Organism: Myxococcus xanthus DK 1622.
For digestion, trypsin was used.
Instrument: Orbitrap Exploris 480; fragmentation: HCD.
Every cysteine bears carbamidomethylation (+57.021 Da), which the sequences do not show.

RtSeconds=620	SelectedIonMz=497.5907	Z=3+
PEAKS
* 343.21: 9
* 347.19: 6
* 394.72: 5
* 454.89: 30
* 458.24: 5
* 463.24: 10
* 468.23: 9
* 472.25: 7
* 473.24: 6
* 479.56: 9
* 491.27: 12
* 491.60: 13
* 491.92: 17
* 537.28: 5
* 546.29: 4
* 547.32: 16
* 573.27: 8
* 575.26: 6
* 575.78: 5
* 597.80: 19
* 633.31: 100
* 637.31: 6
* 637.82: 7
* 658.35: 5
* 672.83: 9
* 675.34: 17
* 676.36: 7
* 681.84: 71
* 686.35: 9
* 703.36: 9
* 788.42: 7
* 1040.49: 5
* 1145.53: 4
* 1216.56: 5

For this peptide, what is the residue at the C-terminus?
Lysine, K.

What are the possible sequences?
KPPQDHIEQAEAK, confident

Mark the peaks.
633.31 -> y11(2+); 681.84 -> y12(2+); 454.89 -> y12(3+); 675.34 -> y6; 491.92 -> parent-NH3(3+); 463.24 -> y8(2+); 672.83 -> b12(2+); 703.36 -> b6; 637.82 -> b11(2+) M+1; 788.42 -> y7; 575.26 -> int PPQDH; 637.31 -> b11(2+); 347.19 -> y3; 473.24 -> b8(2+); 1040.49 -> y9; 575.78 -> y10-H2O(2+); 537.28 -> b9(2+); 546.29 -> y5